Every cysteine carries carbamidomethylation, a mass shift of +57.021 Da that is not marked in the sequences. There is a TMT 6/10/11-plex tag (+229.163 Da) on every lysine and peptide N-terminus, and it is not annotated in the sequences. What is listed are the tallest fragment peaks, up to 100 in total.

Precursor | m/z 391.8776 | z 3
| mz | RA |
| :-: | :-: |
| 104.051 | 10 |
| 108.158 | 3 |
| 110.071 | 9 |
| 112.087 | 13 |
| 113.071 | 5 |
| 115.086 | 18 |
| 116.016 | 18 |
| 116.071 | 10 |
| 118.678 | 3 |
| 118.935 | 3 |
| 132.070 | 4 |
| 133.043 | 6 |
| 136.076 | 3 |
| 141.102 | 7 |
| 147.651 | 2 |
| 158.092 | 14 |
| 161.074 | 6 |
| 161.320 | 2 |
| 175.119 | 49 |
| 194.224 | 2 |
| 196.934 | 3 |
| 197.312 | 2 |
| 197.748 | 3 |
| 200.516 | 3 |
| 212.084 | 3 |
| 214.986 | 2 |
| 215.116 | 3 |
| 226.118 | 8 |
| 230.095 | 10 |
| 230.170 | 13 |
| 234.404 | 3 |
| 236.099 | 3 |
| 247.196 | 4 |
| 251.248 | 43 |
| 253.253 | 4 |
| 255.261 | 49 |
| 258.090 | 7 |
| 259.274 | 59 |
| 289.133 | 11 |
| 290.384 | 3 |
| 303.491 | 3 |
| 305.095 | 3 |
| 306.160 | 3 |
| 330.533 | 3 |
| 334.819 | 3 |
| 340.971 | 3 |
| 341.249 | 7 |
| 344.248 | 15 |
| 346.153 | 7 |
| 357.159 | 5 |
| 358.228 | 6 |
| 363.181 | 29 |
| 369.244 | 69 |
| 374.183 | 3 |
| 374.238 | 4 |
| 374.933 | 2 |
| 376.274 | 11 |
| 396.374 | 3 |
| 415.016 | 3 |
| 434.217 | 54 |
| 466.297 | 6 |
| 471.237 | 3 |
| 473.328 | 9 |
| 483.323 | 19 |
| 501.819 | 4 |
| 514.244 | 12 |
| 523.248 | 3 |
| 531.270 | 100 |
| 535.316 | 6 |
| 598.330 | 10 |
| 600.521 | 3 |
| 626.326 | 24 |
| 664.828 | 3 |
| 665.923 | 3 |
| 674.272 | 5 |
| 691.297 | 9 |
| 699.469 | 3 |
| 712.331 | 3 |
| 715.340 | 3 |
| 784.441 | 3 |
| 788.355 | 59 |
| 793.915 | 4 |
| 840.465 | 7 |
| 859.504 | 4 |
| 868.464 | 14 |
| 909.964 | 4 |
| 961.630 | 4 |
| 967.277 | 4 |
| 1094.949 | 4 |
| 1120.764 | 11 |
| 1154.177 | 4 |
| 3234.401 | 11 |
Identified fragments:
m/z 175.119: y1 +R
m/z 306.160: y2 +M
m/z 363.181: y3 +G
m/z 434.217: y4 +A
m/z 531.270: y5 +P
m/z 691.297: y6 +C
m/z 346.153: y6^2+
m/z 788.355: y7 +P
m/z 483.323: b2 +RP
m/z 868.464: b6
m/z 158.092: y1-NH3
m/z 289.133: y2-NH3
m/z 514.244: y5-NH3
m/z 674.272: y6-NH3
m/z 466.297: b2-NH3
m/z 626.326: b3-NH3
m/z 840.465: a6
m/z 226.118: int(PAG)
m/z 230.095: int(PC-CO)
m/z 258.090: int(PC)
m/z 357.159: int(PAGM)
m/z 104.051: immonium M
m/z 112.087: immonium R-NH3
m/z 133.043: immonium C(cam)
m/z 230.170: intact tag
Peptide call: RPCPAGMR [99%]
Formula: C45[13C]4H85N16[15N]O12S2
Calculated monoisotopic mass: 1172.6110 Da
Share of listed intensity explained: 48%
Bond coverage: 7 of 7
Organism: Mytilus galloprovincialis
Residues the ladder does not order: none

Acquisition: This sample is of Mytilus galloprovincialis origin. The sample: run type: fraction series; material: gills; mixed conditions: control, solvent control (acetone) and TDCPP 10 µg/L at 7 and 28 days; extract: high pH reversed-phase peptide fraction; fraction: fraction 7. The protein sample was treated with trypsin for digestion. Mass spectrometer: LTQ Orbitrap Elite.